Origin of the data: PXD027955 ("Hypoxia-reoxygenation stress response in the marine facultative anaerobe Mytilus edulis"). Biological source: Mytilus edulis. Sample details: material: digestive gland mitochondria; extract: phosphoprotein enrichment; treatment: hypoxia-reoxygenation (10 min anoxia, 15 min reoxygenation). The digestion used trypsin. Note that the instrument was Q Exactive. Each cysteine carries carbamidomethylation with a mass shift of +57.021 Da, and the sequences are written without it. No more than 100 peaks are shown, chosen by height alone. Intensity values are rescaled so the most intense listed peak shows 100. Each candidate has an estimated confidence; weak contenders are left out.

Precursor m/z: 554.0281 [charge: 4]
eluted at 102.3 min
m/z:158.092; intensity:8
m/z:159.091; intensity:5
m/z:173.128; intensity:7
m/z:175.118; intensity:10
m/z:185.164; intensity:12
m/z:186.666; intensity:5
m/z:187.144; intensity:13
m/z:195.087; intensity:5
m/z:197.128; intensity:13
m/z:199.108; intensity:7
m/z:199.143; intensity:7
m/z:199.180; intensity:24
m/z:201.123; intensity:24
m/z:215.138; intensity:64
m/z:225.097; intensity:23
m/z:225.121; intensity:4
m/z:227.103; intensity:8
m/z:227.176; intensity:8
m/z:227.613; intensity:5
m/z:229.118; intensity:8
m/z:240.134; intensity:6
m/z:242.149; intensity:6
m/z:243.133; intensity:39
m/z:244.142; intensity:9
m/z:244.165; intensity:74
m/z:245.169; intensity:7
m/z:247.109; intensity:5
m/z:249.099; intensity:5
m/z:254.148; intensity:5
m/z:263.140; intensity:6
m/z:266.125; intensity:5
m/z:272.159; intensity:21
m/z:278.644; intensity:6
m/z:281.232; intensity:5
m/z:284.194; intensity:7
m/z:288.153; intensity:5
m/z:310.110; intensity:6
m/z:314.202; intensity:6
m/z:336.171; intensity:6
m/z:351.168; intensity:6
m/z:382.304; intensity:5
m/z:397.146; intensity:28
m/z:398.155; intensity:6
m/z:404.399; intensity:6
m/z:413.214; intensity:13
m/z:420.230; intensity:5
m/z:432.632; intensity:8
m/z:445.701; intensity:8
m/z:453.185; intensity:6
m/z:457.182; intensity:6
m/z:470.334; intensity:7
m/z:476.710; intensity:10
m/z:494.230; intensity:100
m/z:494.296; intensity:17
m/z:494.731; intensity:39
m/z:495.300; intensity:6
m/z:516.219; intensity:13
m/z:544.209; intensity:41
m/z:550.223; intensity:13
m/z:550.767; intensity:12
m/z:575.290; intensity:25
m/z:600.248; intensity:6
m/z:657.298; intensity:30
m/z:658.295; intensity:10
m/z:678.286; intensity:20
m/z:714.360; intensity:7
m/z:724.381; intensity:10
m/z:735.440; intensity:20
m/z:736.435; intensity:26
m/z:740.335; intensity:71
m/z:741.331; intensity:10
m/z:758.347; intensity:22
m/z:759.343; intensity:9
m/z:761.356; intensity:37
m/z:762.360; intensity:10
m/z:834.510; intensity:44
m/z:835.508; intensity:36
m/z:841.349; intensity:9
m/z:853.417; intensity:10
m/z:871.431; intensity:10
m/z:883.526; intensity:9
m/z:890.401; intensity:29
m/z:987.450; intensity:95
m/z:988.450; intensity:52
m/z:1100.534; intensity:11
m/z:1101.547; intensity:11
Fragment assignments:
| m/z | ion |
|---|---|
| 494.230 | y8++ |
| 987.450 | y8+ |
| 740.335 | b7-H2O+ |
| 215.138 | int(LT) |
| 988.450 | y8+ M+1 |
| 544.209 | b5+ |
| 243.133 | int(IE) |
| 494.731 | y8++ M+1 |
| 761.356 | y6+ |
| 657.298 | b6+ |
| 890.401 | y7+ |
| 397.146 | b4+ |
| 575.290 | y4+ |
| 199.180 | int(II-CO) |
| 225.097 | b2+ |
| 758.347 | b7+ |
| 678.286 | int(PEGEHQ) |
| 197.128 | int(LT-H2O) |
| 187.144 | int(LT-CO) |
| 550.223 | int(PEGEH) |
| 516.219 | a5+ |
| 550.767 | y9++ |
| 1101.547 | y9+ M+1 |
| 1100.534 | y9+ |
| 658.295 | b6+ M+1 |
| 762.360 | y6+ M+1 |
| 871.431 | b8+ |
| 853.417 | b8-H2O+ |
| 227.103 | int(PE) |
| 227.176 | int(II) |
| 445.701 | y7++ |
| 199.108 | int(PE-CO) |
| 457.182 | int(HGDF) |
| 266.125 | int(HQ) |
| 195.087 | int(HG) |
| 288.153 | y4++ |
| 225.121 | int(IE-H2O) |
Best match: SHGDFLTIIELPEGEHQYK, near certain
Modified residues: none
Theoretical neutral mass: 2212.0800 Da
Precursor error: +1.5 ppm
Backbone bonds with an ion: 11 of 18
Organism: Mytilus edulis
Precursor neutral mass: 2212.083 Da
Order not shown by the fragments: S1-H2, G3-D4, I9-E10, G14-E15, H16-K19